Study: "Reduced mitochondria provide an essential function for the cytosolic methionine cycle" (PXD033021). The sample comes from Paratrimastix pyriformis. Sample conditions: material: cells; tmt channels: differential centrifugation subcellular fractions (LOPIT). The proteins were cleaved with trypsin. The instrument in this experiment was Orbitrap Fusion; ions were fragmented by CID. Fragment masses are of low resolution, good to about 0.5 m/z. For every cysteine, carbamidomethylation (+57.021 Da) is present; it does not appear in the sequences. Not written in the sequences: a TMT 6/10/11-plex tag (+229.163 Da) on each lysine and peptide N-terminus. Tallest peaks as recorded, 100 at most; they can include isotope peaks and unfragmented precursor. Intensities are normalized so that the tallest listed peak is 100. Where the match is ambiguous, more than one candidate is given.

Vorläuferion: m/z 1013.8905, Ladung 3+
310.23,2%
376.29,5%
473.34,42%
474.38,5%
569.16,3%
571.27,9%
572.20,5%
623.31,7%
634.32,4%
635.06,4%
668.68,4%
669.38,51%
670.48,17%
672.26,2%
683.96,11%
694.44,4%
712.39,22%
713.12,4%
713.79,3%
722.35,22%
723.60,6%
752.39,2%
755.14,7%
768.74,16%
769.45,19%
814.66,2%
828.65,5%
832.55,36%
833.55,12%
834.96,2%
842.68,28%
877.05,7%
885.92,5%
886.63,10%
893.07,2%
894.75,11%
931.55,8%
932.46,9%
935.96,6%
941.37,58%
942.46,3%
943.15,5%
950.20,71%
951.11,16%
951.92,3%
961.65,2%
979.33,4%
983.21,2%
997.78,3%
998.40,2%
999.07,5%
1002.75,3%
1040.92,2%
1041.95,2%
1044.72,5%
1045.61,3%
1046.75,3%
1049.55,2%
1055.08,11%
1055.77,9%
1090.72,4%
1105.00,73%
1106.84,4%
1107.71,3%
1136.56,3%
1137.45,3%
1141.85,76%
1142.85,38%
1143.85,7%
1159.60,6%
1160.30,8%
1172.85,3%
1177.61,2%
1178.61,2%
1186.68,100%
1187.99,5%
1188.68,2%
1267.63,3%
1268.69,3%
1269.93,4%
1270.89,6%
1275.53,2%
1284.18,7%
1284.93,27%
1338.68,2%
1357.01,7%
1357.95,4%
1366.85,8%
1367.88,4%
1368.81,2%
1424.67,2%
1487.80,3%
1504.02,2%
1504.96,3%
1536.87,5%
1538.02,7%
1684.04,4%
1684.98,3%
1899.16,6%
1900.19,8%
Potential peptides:
* HQQVPGMEMVGIFSQPIVYPVPK	0.99
Molecular formula: C135[13C]8H225N31[15N]2O35S2
Error: +0.2 ppm
Explained intensity: 63%
Protein's organism: Paratrimastix pyriformis
Specificity: one end was not made by the enzyme
Interpreted peaks: y1 at 376.29 | y2 at 473.34 | y2 isotope at 474.38 | y8++ at 571.27 | b3 at 623.31 | y4 at 669.38 | y4 isotope at 670.48 | b10++ at 683.96 | b11++ at 712.39 | b4 at 722.35 | y11++ at 752.39 | b12++ at 768.74 | y5 at 832.55 | y5 isotope at 833.55 | b13++ at 842.68 | b14++ at 885.92 | y6 at 931.55 | b15-H2O++ or b15-NH3++ at 941.37 | b15++ at 950.20 | y7 at 1044.72 | y7 isotope at 1045.61 | b17++ at 1055.08 | b18++ at 1105.00 | b8 at 1136.56 | y8 at 1141.85 | y8 isotope at 1142.85 | y19++ at 1159.60 | b9 at 1267.63 | b9 isotope at 1268.69 | y9 at 1269.93 | b21++ at 1284.18 | y10 at 1357.01 | y10 isotope at 1357.95 | b10 at 1366.85 | b10 isotope at 1367.88 | y11 at 1504.02 | b12 at 1536.87 | b13 at 1684.04 | b13 isotope at 1684.98